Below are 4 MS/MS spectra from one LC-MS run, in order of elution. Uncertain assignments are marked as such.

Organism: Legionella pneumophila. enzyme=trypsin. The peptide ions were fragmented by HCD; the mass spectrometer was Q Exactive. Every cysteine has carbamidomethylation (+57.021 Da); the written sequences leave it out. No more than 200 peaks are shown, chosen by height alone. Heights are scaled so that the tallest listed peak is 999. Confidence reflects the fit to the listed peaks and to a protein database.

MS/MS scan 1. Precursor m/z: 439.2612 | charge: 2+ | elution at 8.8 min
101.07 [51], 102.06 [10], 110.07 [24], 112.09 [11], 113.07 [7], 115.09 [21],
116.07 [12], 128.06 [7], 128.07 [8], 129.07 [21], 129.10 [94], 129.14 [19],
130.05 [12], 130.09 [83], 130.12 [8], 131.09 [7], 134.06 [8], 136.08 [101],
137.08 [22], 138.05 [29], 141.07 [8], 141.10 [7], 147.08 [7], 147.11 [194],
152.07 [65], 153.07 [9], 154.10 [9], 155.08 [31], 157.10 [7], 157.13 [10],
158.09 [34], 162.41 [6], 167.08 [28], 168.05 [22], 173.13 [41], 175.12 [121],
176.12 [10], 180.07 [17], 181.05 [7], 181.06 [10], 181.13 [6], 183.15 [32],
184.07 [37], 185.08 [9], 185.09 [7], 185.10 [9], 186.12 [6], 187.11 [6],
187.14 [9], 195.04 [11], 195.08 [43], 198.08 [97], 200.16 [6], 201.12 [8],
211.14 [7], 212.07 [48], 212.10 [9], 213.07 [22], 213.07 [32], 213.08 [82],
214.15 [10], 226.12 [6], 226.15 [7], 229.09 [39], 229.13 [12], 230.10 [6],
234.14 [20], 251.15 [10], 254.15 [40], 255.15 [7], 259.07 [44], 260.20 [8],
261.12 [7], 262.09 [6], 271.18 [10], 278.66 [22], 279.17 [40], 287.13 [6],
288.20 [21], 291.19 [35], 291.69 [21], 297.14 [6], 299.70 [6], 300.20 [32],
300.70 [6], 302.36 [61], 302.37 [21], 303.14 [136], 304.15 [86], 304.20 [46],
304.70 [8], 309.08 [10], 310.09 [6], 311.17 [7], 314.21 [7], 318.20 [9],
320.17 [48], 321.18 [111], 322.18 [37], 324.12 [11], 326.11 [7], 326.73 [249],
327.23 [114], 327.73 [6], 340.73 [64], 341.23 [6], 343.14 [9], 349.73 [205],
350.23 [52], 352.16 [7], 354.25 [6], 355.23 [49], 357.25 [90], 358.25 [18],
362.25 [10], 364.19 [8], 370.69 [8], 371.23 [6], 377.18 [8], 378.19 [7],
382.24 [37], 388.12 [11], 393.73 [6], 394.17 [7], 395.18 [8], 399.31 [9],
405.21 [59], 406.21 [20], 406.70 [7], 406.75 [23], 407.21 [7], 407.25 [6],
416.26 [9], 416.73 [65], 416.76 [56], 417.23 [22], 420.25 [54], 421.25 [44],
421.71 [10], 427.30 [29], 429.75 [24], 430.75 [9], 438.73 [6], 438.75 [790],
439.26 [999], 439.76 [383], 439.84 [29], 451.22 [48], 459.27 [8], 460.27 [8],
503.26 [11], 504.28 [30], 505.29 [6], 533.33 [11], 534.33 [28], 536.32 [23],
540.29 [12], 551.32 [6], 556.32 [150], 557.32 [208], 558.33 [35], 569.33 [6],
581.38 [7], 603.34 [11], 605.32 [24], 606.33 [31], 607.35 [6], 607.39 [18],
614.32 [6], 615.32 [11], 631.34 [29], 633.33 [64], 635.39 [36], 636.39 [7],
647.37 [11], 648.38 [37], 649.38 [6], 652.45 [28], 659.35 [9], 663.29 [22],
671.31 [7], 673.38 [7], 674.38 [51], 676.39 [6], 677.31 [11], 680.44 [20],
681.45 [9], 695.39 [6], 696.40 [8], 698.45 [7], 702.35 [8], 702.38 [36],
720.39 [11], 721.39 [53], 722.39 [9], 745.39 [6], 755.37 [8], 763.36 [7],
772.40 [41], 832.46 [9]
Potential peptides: unknown

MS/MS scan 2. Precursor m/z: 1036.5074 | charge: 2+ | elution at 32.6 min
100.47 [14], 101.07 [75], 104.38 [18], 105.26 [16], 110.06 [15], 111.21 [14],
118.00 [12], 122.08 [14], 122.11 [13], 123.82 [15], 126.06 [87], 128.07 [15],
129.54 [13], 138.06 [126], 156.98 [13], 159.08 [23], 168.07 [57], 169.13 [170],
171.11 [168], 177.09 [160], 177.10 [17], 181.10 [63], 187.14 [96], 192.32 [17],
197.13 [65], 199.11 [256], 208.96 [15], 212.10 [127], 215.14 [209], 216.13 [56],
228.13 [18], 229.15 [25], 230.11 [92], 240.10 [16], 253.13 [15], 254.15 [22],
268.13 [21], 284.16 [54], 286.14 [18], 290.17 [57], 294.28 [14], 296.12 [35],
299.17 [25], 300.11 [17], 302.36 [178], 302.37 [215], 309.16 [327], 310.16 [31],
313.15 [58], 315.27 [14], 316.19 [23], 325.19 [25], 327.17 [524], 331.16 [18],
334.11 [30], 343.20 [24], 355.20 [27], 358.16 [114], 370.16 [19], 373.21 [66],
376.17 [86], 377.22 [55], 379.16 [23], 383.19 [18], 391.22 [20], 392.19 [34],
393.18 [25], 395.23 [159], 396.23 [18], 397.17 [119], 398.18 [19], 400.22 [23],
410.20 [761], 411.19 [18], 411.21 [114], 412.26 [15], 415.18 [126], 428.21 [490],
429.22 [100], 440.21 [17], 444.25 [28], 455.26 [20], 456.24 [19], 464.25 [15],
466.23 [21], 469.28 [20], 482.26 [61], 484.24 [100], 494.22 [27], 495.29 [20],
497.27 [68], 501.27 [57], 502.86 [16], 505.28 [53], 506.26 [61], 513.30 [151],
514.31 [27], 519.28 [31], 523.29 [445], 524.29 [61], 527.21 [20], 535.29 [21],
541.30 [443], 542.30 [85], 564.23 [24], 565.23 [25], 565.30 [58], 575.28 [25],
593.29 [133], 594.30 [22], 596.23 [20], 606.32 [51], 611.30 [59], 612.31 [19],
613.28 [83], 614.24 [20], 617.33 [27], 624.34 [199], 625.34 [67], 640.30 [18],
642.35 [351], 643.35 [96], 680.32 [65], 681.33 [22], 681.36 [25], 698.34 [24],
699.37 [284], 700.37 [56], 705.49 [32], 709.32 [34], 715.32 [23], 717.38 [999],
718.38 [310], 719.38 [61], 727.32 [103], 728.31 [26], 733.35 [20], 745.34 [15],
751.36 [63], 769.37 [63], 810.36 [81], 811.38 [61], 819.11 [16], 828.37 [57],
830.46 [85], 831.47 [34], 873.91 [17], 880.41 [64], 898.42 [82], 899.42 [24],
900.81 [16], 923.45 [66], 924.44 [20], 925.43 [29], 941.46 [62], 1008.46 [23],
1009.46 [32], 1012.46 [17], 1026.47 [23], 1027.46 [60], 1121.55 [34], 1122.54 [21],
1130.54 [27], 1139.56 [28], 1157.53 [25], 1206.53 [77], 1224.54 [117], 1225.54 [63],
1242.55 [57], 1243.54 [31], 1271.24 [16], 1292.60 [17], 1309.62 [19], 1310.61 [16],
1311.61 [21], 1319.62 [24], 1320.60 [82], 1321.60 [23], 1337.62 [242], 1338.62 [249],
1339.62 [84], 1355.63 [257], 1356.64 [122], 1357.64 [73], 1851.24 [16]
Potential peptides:
* ESPTPVSAEENTIPTQTLTG	firm
Annotation:
717.38 → y7
327.17 → PTQ internal
428.21 → PTQT internal
541.30 → PTQTL internal
642.35 → PTQTLT internal
309.16 → PTQ-H2O internal
718.38 → y7 13C
699.37 → y7-H2O
1355.63 → b13
1338.62 → b13-NH3
1337.62 → b13-H2O
177.09 → y2
395.23 → PTPV internal
593.29 → b6-H2O
415.18 → b4
1356.64 → b13 13C
397.17 → b4-H2O
1224.54 → b12-H2O
484.24 → PVSAE internal
429.22 → PTQT internal 13C
643.35 → PTQTLT internal 13C
542.30 → PTQTL internal 13C
830.46 → y8
1339.62 → b13-NH3 13C
613.28 → PVSAEE internal
898.42 → b9
101.07 → immonium Q
1357.64 → b13 13C2
373.21 → y4-H2O
680.32 → b7-H2O
880.41 → b9-H2O
751.36 → b8-H2O
769.37 → b8
1225.54 → b12-H2O 13C
719.38 → y7 13C2
482.26 → PTPVS internal
1027.46 → b10
611.30 → b6
313.15 → TQT-H2O internal
1242.55 → b12
290.17 → y3
501.27 → y5-H2O
700.37 → y7-H2O 13C
284.16 → PVS internal
296.12 → b3-H2O
831.47 → y8 13C
310.16 → PTQ-H2O internal 13C
519.28 → y5
1243.54 → b12 13C
444.25 → TQTL internal
494.22 → b5-H2O
355.20 → PVSA internal
325.19 → QTL-H2O internal
899.42 → b9 13C
698.34 → b7
343.20 → QTL internal
316.19 → TLT internal
159.08 → y2-H2O
681.33 → b7-H2O 13C
594.30 → b6-H2O 13C
391.22 → y4
398.18 → b4-H2O 13C
612.31 → b6 13C
396.23 → PTPV internal 13C
383.19 → SPTP internal
331.16 → TQT internal
286.14 → a3

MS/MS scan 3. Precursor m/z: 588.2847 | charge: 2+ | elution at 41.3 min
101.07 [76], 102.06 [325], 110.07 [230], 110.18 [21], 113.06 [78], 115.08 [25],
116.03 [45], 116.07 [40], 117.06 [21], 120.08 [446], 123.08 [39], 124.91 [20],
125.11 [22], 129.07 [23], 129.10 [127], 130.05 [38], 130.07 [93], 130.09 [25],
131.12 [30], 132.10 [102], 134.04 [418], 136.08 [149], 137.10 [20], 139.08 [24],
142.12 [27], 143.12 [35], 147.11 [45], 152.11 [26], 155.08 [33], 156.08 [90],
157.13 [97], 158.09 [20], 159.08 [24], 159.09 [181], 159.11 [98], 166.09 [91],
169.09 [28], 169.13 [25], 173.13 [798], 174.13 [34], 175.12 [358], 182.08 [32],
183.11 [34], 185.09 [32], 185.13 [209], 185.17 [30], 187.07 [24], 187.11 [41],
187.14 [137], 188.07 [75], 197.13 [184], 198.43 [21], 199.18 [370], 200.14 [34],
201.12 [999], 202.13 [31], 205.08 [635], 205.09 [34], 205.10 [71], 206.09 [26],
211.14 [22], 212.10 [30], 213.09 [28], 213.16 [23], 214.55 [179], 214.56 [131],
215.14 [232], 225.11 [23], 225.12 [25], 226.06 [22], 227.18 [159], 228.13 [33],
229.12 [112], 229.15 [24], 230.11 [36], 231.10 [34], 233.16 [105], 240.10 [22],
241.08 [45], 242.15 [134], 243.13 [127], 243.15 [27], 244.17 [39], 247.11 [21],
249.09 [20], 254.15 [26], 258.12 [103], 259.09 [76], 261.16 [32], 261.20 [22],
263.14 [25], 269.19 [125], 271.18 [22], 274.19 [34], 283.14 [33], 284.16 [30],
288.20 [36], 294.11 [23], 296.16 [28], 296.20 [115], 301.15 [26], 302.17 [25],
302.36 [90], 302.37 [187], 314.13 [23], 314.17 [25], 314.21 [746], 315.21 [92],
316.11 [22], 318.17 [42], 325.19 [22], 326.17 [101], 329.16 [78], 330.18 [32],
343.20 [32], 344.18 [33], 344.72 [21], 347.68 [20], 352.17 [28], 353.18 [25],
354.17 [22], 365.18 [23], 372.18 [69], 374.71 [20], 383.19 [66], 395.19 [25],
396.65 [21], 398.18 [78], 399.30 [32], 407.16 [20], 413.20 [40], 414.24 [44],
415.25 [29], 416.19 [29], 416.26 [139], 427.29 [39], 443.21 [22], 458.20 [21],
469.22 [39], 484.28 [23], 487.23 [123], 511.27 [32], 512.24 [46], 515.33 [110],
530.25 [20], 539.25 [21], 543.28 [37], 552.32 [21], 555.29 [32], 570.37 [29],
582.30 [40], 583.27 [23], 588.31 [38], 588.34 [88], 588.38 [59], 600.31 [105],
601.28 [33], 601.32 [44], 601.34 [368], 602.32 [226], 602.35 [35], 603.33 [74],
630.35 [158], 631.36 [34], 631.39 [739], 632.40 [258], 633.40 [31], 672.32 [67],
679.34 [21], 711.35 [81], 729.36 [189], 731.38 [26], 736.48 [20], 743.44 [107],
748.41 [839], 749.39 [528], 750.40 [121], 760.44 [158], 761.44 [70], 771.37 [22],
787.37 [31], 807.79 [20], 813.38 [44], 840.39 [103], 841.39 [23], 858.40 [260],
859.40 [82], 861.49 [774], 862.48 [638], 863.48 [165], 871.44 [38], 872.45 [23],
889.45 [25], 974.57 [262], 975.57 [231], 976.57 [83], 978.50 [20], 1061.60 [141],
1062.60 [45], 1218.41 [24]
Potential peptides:
* WAASALEEIAD	good
Annotation:
205.08 → y2
134.04 → y1
102.06 → immonium E
858.40 → b8
729.36 → b7
159.09 → immonium W
487.23 → b5
600.31 → b6
840.39 → b8-H2O
258.12 → b2
859.40 → b8 13C
711.35 → b7-H2O
329.16 → b3
398.18 → b4-H2O
116.03 → y1-H2O
601.32 → b6 13C
318.17 → y3
582.30 → b6-H2O
469.22 → b5-H2O
416.19 → b4
206.09 → y2 13C
187.07 → y2-H2O
841.39 → b8-H2O 13C

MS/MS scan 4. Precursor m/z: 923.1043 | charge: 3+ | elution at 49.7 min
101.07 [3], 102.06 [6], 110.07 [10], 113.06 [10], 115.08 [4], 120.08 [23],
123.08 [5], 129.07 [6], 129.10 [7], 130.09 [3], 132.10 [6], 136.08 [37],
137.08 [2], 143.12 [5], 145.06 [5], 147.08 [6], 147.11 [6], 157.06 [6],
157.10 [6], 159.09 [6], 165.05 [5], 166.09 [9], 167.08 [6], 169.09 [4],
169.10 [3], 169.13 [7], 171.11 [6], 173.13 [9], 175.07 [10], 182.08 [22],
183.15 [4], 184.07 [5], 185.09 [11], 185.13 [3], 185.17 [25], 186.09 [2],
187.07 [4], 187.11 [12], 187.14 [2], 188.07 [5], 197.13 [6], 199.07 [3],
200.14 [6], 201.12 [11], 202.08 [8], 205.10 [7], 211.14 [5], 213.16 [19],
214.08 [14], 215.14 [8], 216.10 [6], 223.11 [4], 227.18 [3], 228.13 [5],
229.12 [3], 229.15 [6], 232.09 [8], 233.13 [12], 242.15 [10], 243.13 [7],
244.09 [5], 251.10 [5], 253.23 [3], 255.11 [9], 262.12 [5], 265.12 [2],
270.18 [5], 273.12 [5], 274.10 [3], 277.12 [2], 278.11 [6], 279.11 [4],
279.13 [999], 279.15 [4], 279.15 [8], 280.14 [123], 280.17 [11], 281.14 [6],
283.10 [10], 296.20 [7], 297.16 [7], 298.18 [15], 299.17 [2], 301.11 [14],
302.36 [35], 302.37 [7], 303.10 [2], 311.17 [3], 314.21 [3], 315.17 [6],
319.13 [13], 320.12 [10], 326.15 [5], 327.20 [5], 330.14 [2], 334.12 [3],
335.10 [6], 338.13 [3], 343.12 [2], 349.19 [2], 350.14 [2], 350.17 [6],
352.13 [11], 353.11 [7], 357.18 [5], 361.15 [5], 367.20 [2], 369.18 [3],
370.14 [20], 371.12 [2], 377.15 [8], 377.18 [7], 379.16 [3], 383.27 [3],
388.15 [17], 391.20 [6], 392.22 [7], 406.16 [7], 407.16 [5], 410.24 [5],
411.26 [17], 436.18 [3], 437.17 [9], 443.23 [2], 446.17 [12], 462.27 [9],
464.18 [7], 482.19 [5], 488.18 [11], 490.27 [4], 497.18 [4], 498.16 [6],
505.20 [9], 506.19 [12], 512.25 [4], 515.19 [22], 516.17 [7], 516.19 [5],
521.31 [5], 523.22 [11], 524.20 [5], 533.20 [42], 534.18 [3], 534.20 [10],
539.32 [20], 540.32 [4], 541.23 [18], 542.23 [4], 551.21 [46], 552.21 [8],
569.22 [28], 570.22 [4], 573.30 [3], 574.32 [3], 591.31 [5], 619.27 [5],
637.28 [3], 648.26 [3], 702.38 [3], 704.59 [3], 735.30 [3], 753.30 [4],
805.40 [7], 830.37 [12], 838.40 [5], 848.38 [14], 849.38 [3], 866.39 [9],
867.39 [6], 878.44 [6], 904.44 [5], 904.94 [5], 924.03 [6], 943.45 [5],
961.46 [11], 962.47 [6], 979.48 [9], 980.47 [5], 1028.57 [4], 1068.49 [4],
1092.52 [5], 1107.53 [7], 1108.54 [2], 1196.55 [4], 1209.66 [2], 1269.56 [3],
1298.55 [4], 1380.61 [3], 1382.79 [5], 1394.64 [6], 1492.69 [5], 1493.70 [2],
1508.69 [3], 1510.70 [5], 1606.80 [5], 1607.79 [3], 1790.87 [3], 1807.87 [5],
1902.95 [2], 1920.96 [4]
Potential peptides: no peptide assigned